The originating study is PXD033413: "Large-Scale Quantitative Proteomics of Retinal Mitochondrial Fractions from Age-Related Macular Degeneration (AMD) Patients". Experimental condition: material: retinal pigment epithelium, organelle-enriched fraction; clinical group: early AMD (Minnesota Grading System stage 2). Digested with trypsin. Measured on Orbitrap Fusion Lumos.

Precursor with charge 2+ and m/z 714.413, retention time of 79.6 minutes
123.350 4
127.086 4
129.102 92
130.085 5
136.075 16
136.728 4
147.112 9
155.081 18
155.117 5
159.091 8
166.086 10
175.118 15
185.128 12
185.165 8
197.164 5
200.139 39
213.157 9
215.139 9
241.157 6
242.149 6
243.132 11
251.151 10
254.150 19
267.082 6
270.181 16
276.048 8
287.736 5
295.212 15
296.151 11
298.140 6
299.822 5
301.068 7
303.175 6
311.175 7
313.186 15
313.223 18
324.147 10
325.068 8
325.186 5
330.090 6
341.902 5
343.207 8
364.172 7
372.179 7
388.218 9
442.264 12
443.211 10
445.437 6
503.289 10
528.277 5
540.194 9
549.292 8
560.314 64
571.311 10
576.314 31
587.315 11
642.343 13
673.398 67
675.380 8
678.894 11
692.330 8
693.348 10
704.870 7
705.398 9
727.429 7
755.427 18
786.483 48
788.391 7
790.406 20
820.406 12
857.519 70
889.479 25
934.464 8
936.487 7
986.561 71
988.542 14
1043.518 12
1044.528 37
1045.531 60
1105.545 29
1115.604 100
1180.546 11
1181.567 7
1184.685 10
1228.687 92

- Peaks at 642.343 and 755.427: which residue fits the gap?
  A difference of 113.084 is observed; it matches leucine or isoleucine (L/I), residue mass 113.084.

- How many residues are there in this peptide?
  The peptide is 14 residues long.

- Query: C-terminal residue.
  R, arginine.

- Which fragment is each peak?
  y(1) +R = 175.118 | y(3) +GA = 303.175 | y(5) +SI = 503.289 | y(6) +G = 560.314 | y(7) +L = 673.398 | y(8) +I = 786.483 | y(9) +A = 857.519 | y(10) +E = 986.561 | y(11) +E = 1115.604 | y(12) +L = 1228.687 | y(13)^2 +K = 678.894 | b(2) +AK = 200.139 | b(3) +L = 313.223 | b(4) +E = 442.264 | b(5) +E = 571.311 | b(6) +A = 642.343 | b(7) +I = 755.427 | b(3)-H2O = 295.212 | a(7) = 727.429 | int(AI) = 185.128 | int(LE-CO) = 215.139 | int(IGA) = 242.149 | int(LE) = 243.132 | int(LEE) = 372.179 | int(LEEA) = 443.211

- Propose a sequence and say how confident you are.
  AKLEEAILGSIGAR [0.99]

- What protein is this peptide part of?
  Dedicator of cytokinesis protein 7 (DOCK7, Q96N67), residues 1394 to 1407.

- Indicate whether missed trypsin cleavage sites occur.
  The count is 1, after K2.